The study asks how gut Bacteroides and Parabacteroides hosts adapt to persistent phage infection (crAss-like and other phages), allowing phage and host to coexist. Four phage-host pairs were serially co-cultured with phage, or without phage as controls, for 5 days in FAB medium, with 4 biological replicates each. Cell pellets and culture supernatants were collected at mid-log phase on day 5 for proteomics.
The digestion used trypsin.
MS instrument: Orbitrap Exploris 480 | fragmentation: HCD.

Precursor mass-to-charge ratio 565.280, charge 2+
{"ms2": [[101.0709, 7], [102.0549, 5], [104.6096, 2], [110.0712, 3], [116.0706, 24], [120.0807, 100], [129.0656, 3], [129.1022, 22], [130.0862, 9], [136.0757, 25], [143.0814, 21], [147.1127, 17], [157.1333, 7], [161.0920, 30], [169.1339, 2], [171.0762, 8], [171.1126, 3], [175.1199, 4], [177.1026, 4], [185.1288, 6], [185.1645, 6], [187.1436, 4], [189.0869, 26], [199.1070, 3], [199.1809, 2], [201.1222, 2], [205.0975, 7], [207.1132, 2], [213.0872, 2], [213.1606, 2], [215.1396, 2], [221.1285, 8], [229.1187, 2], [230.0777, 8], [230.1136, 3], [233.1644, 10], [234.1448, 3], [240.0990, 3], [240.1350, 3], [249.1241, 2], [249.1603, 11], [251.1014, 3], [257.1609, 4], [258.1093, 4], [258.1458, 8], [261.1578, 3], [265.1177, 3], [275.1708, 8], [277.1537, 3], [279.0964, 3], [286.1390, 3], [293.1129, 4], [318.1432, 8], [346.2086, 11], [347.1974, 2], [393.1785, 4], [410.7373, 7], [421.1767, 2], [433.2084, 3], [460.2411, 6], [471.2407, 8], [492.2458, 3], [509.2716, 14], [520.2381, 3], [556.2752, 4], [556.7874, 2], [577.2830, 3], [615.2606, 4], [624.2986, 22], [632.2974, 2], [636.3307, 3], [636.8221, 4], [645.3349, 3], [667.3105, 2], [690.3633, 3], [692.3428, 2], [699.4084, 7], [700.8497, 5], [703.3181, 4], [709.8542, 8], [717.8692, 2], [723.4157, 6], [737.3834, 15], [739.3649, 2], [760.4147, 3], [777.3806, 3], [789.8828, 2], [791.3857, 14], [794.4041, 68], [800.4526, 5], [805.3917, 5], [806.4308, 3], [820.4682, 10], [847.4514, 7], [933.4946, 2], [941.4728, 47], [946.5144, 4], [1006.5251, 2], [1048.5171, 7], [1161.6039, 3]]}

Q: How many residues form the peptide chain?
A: Number of residues: 10.

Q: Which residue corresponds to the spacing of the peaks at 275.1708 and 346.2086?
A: The residue mass of alanine (A) is 71.0371, which matches the gap of 71.0378.

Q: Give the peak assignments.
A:
147.1127  y1+ +K
275.1708  y2+ +Q
346.2086  y3+ +A
509.2716  y4+ +Y
624.2986  y5+ +D
737.3834  y6+ +L
794.4041  y7+ +G
941.4728  y8+ +F
471.2407  y8++
189.0869  b2+ +ST
393.1785  b4+ +FG
129.1022  y1-H2O+
130.0862  y1-NH3+
257.1609  y2-H2O+
258.1458  y2-NH3+
492.2458  y4-NH3+
777.3806  y7-NH3+
171.0762  b2-H2O+
318.1432  b3-H2O+
161.0920  a2+
556.2752  p-H2O++
171.1126  GL internal
177.1026  FG-CO internal
201.1222  LD-CO internal
205.0975  FG internal
221.1285  TF-CO internal
229.1187  LD internal
249.1241  TF internal
251.1014  DY-CO internal
279.0964  DY internal
286.1390  GLD internal
433.2084  FGLD internal
101.0709  imm Q
120.0807  imm F
136.0757  imm Y

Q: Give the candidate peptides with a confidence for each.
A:
- STFGLDYAQK: 99%
Looks chimeric with: IYEQIDKDLTEAEK/3 at m/z 565.62, with b2+ 277.1537, y5+ 577.2830, y6+ 690.3633, y7+ 805.3917, y8+ 933.4946, y9+ 1048.5171, y10+ 1161.6039